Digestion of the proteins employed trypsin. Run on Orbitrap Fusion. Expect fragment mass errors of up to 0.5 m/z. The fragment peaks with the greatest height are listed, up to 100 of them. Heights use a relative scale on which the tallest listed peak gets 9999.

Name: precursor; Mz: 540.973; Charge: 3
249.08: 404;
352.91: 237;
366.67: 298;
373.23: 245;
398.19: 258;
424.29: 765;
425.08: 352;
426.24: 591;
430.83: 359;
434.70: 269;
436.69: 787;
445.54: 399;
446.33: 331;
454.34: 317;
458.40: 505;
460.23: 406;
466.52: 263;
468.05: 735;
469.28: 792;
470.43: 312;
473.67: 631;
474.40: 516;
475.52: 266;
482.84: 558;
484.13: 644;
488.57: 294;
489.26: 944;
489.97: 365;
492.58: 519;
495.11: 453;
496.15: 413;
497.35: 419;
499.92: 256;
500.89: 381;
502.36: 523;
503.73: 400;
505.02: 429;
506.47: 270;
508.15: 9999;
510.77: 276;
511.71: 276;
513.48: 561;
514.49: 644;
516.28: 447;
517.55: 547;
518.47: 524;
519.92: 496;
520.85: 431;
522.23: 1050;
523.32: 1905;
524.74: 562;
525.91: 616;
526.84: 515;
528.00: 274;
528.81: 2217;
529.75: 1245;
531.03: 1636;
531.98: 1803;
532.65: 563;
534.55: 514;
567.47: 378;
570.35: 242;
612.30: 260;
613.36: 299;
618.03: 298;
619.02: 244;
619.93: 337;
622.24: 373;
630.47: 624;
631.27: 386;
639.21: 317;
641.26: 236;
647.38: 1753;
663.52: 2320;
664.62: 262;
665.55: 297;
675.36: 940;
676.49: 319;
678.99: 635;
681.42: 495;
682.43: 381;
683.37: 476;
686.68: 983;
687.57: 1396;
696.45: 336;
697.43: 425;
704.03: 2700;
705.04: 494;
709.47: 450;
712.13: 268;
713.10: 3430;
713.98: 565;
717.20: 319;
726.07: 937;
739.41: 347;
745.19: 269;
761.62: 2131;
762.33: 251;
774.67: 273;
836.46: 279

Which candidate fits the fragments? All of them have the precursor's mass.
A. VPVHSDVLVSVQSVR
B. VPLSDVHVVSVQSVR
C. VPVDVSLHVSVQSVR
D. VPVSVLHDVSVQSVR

(D)

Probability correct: 0.99
Annotated peaks: 489.26 = y4; 508.15 = y14+++; 663.52 = y12++; 675.36 = y6; 676.49 = y6 M+1; 704.03 = y13-H2O++; 713.10 = y13++; 761.62 = y14++